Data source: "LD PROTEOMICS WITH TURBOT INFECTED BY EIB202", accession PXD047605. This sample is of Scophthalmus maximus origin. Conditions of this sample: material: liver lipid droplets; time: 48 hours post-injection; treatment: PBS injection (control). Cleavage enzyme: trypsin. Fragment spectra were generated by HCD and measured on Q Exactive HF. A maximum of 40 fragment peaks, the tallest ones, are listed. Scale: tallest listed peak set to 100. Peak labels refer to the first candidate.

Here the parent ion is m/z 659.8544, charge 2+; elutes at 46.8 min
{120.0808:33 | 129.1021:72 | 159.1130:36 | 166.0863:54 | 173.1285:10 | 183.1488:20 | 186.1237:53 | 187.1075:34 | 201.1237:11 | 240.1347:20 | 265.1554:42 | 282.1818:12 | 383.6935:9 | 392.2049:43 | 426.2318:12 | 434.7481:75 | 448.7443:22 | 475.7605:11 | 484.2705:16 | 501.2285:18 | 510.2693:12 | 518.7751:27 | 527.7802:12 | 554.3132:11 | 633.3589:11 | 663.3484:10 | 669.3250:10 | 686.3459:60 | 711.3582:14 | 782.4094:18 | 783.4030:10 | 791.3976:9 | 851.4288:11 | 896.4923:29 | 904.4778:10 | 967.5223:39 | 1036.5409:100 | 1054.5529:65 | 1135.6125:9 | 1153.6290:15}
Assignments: 166.0863 -> y_1 +F, 265.1554 -> y_2 +V, 633.3589 -> y_6, 1036.5409 -> y_10, 186.1237 -> b_2 +GK, 686.3459 -> b_7, 783.4030 -> b_8 +P, 392.2049 -> b_8^2, 896.4923 -> b_9 +I, 448.7443 -> b_9^2, 967.5223 -> b_10 +A, 484.2705 -> b_10^2, 1054.5529 -> b_11 +S, 527.7802 -> b_11^2, 1153.6290 -> b_12 +V, 669.3250 -> b_7-NH3, 383.6935 -> b_8-NH3^2, 518.7751 -> b_11-H2O^2, 1135.6125 -> b_12-H2O, 159.1130 -> internal-SV-CO, 187.1075 -> internal-SV, 282.1818 -> internal-PIA, 501.2285 -> internal-PTSTN, 120.0808 -> Imm-F
Putative IDs:
1. GKPTSTNPIASVF	99%
Elemental formula: C59H95N15O19 | Calculated mass: 1317.6929 Da | Matched intensity: 70% | Backbone bonds with an ion: 8 of 12 | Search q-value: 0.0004 | Protein's organism: Scophthalmus maximus | Order not shown by the fragments: G1-K2, T4-N7